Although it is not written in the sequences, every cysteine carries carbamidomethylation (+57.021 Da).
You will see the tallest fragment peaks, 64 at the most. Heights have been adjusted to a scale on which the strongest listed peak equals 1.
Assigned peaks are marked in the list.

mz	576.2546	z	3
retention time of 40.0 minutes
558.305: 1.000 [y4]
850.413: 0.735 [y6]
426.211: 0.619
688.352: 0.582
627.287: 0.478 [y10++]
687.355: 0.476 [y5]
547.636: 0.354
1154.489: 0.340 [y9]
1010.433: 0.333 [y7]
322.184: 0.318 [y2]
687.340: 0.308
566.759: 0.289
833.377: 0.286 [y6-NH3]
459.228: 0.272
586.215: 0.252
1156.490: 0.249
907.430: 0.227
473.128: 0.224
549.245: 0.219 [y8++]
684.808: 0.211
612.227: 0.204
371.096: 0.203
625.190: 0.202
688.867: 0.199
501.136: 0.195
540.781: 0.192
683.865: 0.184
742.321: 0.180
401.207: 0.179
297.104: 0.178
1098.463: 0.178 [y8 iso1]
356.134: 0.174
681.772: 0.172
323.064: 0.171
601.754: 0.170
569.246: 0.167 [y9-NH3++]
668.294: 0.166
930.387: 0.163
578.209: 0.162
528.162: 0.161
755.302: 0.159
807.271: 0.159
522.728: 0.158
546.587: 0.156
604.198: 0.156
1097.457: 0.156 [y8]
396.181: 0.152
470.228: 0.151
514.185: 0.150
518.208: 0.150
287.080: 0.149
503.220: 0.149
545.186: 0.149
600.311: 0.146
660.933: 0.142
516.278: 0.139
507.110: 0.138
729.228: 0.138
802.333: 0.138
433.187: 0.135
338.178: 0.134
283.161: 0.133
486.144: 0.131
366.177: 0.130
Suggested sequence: LDMNVGSCYEVHFR (99%)
Modifications: only the fixed ones
Chemical formula: C74H111N21O23S2
Bonds covered: 8 of 13
Order not fixed by the main ion series: L1-N4, V11-H12, F13-R14

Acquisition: Sample conditions: organism: Macaca fascicularis; material: sperm. Digest: trypsin. Tandem mass spectra were obtained on timsTOF Pro.